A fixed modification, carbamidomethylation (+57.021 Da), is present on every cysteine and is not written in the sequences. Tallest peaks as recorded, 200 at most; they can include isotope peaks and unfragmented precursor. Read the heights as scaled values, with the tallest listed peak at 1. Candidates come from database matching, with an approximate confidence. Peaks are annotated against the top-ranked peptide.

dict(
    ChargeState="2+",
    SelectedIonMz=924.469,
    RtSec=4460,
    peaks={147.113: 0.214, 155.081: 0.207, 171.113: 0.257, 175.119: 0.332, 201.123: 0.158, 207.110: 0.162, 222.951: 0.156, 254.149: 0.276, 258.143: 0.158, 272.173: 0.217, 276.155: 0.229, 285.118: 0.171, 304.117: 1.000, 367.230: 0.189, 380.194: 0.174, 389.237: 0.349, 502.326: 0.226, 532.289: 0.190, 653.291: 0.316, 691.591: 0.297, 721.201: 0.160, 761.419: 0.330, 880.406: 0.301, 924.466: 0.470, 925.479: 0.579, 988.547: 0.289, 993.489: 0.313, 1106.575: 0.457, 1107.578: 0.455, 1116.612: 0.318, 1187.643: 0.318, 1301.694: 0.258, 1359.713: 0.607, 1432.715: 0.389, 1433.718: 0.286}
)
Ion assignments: 147.113 y1 +K, 276.155 y2 +E, 389.237 y3 +L, 502.326 y4 +L, 761.419 y6 +QM, 988.547 y8 +NI, 1116.612 y9 +Q, 1187.643 y10 +A, 1301.694 y11 +N, 1432.715 y12 +M, 171.113 b2 +LG, 258.143 b3 +S, 924.466 prec^2, 1433.718 y12 isotope
Best match: LGSSAMNAQNIQMLLEK, 99%
Mods: none; Formula: C77H134N22O26S2; Bond coverage: 12 of 16; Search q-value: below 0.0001; Protein match: E3 ubiquitin-protein ligase (UBR1, E1BIW0); Observed mass: 1846.923 Da; Residues whose order the peaks leave open: L1-G2, S4-A5, N10-I11, Q12-M13

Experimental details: Taxonomy: Bos taurus. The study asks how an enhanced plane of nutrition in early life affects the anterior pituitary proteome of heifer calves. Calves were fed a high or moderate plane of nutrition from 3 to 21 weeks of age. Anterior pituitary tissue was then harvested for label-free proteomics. Recorded for this sample: material: anterior pituitary; time: 21 weeks of age. Protease for the digest: trypsin. Acquisition: HCD on Q Exactive HF.